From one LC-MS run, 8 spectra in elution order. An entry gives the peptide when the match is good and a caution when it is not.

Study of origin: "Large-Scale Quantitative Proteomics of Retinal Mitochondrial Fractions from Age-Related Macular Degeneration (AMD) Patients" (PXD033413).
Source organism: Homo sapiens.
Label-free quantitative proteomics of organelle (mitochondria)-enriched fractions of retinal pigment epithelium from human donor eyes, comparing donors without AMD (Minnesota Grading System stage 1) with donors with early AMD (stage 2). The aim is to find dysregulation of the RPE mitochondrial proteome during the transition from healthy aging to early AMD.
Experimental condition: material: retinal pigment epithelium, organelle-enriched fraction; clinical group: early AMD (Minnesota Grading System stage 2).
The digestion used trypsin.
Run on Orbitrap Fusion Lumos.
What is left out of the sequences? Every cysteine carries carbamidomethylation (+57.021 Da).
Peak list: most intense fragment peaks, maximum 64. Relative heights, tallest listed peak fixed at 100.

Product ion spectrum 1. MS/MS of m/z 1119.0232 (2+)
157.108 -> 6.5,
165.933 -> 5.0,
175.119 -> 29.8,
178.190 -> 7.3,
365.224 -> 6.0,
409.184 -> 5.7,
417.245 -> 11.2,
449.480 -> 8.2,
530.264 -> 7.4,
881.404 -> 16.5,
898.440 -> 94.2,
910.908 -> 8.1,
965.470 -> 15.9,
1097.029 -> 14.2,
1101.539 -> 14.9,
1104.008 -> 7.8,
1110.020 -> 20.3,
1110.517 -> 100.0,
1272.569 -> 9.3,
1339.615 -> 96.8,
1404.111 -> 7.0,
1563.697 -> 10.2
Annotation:
y1 +R: 175.12
y3 +LE: 417.25
y7: 965.47
y11: 1339.62
b5: 530.26
b9: 898.44
b13: 1272.57
b15 +YQ: 1563.70
b17^2 +QE: 910.91
y1-H2O: 157.11
b9-NH3: 881.40
precursor-H2O^2: 1110.02
precursor-NH3^2: 1110.52
Candidates: {"RQTSGGPVDASSEYQQELER": "strong, 90%"}
Molecular formula: C91H145N29O37
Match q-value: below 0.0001
Order not fixed by the main ion series: R1-G5, G6-D9, A10-E13, Y14-Q15, Q16-E17, L18-E19

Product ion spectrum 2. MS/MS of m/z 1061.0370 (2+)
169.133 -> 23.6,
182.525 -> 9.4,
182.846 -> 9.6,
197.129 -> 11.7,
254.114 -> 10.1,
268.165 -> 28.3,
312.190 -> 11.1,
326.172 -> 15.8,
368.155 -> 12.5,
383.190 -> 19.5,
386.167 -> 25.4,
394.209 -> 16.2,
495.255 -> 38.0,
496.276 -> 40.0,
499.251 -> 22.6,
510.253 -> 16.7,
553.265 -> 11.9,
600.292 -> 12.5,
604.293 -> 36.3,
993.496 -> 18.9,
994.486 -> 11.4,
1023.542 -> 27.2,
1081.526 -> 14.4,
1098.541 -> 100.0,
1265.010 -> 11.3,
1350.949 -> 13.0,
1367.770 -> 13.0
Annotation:
y6: 604.29
y11: 1098.54
b3 +LDP: 326.17
b5 +VA: 496.28
b10: 1023.54
int(PV-CO): 169.13
int(PV): 197.13
int(PVA): 268.17
int(PIT): 312.19
int(DPVA): 383.19
int(PSSN): 386.17
int(PPQA): 394.21
int(PPQAT): 495.26
int(PSSNI): 499.25
Candidates: {"LDPVAPITSEPPQATPSSNIS": "weak, 60%"}

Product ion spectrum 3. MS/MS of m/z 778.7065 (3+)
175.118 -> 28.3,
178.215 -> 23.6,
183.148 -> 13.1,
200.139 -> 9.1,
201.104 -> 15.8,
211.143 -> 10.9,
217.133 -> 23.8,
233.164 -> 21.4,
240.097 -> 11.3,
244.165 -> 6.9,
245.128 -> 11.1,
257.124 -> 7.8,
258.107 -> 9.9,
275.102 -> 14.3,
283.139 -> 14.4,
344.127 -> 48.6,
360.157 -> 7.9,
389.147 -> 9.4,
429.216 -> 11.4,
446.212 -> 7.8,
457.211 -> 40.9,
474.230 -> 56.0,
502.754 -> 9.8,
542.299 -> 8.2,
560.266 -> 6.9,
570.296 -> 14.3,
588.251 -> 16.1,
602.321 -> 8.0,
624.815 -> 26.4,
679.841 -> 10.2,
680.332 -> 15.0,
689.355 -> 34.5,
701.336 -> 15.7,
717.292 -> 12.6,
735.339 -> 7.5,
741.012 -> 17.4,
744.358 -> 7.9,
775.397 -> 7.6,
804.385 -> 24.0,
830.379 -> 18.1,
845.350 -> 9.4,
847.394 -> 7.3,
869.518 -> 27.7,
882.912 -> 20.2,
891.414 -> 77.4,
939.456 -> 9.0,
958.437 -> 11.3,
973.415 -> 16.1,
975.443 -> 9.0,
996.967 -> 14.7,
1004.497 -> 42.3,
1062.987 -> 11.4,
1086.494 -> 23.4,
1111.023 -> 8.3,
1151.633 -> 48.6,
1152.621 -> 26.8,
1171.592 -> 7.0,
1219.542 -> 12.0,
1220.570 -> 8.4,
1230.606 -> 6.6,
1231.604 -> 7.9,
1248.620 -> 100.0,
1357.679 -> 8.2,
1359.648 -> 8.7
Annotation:
y1 +R: 175.12
y4 +PSD: 474.23
y5 +K: 602.32
y6 +S: 689.36
y7 +D: 804.39
y8 +S: 891.41
y8^2: 446.21
y9 +L: 1004.50
y9^2: 502.75
y11 +PF: 1248.62
y11^2: 624.82
y15^2: 882.91
y16^2 +I: 939.46
y17^2 +D: 996.97
y19^2 +PM: 1111.02
y19^3: 741.01
b2 +IP: 211.14
b4 +MD: 457.21
b5 +I: 570.30
b6 +M: 701.34
b7 +E: 830.38
b8 +Q: 958.44
b9 +Q: 1086.49
y11-H2O: 1230.61
y11-NH3: 1231.60
y12-NH3: 1359.65
y12-H2O^2: 679.84
y12-NH3^2: 680.33
y13-NH3^2: 744.36
a2: 183.15
a4: 429.22
a5: 542.30
int(PF-CO): 217.13
int(EQ-H2O): 240.10
int(PF): 245.13
int(QQ): 257.12
int(EQ): 258.11
int(PMD): 344.13
int(MDI): 360.16
int(MEQ): 389.15
int(PMDIM): 588.25
int(PMDIME): 717.29
Candidates: {"IPMDIMEQQPFLSDSKPSDR": "very strong, 99%"}
Molecular formula: C100H160N26O34S2
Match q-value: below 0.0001
Order not fixed by the main ion series: P10-F11, P17-D19

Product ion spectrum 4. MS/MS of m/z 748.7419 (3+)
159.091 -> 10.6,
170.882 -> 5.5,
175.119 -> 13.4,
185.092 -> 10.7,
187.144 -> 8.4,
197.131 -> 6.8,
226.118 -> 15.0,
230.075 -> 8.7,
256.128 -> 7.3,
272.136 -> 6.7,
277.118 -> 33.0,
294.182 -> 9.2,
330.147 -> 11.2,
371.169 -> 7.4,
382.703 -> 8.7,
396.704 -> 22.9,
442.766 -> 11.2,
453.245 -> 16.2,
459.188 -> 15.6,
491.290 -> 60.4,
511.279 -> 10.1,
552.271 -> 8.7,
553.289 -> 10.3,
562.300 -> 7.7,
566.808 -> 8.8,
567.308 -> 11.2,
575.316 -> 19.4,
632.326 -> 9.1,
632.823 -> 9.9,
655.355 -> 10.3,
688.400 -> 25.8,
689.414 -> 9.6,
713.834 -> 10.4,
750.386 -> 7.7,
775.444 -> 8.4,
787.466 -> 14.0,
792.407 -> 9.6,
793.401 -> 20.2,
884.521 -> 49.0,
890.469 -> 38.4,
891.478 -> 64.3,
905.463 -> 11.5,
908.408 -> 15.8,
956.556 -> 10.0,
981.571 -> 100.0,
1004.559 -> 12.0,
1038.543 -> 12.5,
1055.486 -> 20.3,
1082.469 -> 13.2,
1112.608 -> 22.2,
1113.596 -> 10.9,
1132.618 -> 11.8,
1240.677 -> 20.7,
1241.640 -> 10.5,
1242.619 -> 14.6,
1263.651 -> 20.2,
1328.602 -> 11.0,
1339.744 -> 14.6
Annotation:
y1 +R: 175.12
y5: 575.32
y6 +I: 688.40
y7 +V: 787.47
y8 +P: 884.52
y8^2: 442.77
y9 +P: 981.57
y9^2: 491.29
y10 +M: 1112.61
y11 +Q: 1240.68
y12 +V: 1339.74
b2 +DN: 230.08
b7: 792.41
b7^2: 396.70
b8^2 +L: 453.25
b9 +V: 1004.56
b10 +Q: 1132.62
b10^2: 566.81
b11 +M: 1263.65
b11^2: 632.33
int(SP): 185.09
int(PPV): 294.18
b10^2 iso1: 567.31
b11^2 iso1: 632.82
Candidates: {"DNKSPLHLVQMPPVIVETAR": "very strong, 99%"}
Molecular formula: C99H166N28O29S
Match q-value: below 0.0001
Order not fixed by the main ion series: D1-N2, K3-H7, V16-A19

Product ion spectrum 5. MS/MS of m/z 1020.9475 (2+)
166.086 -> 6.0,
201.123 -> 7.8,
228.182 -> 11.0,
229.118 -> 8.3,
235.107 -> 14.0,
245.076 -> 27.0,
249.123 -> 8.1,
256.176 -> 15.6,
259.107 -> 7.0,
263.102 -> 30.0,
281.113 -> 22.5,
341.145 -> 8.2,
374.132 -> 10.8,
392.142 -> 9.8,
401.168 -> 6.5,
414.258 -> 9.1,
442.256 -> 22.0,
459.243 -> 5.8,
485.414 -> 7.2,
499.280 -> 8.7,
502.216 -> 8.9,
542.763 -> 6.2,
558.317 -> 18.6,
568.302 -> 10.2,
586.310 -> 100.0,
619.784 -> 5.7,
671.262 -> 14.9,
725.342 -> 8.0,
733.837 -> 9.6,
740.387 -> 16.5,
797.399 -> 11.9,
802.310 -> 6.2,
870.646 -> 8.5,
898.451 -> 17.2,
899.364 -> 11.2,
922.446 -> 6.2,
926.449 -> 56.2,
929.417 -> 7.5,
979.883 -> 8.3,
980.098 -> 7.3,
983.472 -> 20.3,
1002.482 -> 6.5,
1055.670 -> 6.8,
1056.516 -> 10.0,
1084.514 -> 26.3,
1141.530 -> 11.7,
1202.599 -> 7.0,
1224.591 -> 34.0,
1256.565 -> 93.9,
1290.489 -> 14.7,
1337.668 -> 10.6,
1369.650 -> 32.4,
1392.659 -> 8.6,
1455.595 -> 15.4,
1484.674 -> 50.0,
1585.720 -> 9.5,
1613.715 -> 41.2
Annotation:
y1 +F: 166.09
y2 +D: 281.11
y14: 1455.60
b2 +RV: 256.18
b3 +W: 442.26
b4 +G: 499.28
b5 +S: 586.31
b7 +PG: 740.39
b8 +G: 797.40
b9 +E: 926.45
b10 +G: 983.47
b11 +T: 1084.51
b11^2: 542.76
b12 +G: 1141.53
b13 +D: 1256.57
b14 +L: 1369.65
b15 +D: 1484.67
b16 +E: 1613.72
y2-H2O: 263.10
b5-H2O: 568.30
b13-H2O^2: 619.78
b15-H2O^2: 733.84
b18-H2O^2: 929.42
a2: 228.18
a3: 414.26
a5: 558.32
a9: 898.45
a11: 1056.52
a16: 1585.72
int(DL-CO): 201.12
int(DL): 229.12
int(DE): 245.08
int(PGGE): 341.15
int(DEF-H2O): 374.13
int(DEF): 392.14
int(GDLD): 401.17
Candidates: {"RVWGSPGGEGTGDLDEFDF": "very strong, 99%"}
Molecular formula: C90H125N23O32
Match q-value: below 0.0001
Order not fixed by the main ion series: R1-V2, P6-G7

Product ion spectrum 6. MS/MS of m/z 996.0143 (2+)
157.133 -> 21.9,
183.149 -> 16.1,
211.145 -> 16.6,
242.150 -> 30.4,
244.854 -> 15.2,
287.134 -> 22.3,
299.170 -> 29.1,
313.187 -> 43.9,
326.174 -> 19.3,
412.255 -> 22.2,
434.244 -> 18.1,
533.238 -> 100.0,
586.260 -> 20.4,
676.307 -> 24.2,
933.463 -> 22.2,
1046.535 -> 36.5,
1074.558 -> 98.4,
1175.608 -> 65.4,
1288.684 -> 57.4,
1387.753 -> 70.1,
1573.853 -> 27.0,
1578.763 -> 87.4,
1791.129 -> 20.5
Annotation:
y10: 1074.56
y11 +T: 1175.61
y12 +I: 1288.68
y13 +V: 1387.75
y15 +SV: 1573.85
b3 +TGQ: 287.13
b6-H2O: 586.26
Candidates: {"TGQMSVVITPGVGVFEVDR": "strong, 90%"}
Molecular formula: C87H143N23O28S
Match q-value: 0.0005
Order not fixed by the main ion series: T1-Q3, S5-V6, P10-R19
Likely co-fragmented peptide: AIGAVPLIQGEYMIPCEK (2+), giving b3 242.15, b4 313.19, b5 412.26, y4 533.24

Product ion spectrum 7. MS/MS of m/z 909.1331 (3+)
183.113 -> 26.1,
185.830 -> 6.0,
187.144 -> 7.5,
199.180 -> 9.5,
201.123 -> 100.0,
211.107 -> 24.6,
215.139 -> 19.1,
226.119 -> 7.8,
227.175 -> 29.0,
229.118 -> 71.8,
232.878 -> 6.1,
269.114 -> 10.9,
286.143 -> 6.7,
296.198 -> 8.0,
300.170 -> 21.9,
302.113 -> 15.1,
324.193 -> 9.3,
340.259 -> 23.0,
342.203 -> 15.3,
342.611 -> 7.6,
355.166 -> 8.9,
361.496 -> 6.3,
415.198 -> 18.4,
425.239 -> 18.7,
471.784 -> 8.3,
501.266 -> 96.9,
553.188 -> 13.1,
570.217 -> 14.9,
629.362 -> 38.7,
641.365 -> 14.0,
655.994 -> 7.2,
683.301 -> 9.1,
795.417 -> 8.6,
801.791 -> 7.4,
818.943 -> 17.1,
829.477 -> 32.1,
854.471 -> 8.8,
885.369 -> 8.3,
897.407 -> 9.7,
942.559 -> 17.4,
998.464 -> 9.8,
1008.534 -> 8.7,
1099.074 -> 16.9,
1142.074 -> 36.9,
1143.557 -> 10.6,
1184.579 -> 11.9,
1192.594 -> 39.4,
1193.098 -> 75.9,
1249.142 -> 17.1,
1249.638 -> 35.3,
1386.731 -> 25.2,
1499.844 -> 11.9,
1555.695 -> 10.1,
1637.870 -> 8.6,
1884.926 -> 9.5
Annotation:
y4: 501.27
y5 +K: 629.36
y7 +SI: 829.48
y8 +L: 942.56
y8^2: 471.78
y12: 1386.73
y14^2 +HL: 818.94
y15^2 +A: 854.47
y20^2: 1142.07
y21^2 +T: 1192.59
y22^2 +I: 1249.14
b2 +EV: 229.12
b3 +I: 342.20
b2-H2O: 211.11
b3-H2O: 324.19
b4-H2O: 425.24
a2: 201.12
int(IT-CO): 187.14
int(LL-CO): 199.18
int(IT): 215.14
int(PQ): 226.12
int(LL): 227.18
y21^2 iso1: 1193.10
y22^2 iso1: 1249.64
Candidates: {"EVITSDELMAHLGNCLLSIKPQEK": "strong, 90%"}
Molecular formula: C117H197N31O39S2
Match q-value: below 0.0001
Order not fixed by the main ion series: E1-V2, S5-M9, H11-L12, G13-L16, S18-I19, P21-K24

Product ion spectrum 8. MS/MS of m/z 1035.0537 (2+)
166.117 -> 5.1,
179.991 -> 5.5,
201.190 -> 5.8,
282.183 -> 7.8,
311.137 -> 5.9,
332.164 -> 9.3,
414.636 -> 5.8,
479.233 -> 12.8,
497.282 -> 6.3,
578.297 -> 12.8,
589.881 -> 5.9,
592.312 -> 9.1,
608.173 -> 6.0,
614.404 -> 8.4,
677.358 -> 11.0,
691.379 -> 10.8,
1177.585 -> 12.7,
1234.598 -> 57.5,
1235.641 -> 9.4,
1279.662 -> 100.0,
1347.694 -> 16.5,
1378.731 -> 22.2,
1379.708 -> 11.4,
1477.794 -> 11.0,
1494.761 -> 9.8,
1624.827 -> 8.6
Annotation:
y11: 1279.66
y12 +V: 1378.73
y13 +V: 1477.79
b3 +LPA: 282.18
b5 +YF: 592.31
b6 +V: 691.38
int(YF): 311.14
int(PAYFV): 578.30
Candidates: {"LPAYFVVPTPLPEENVQR": "weak, 60%"}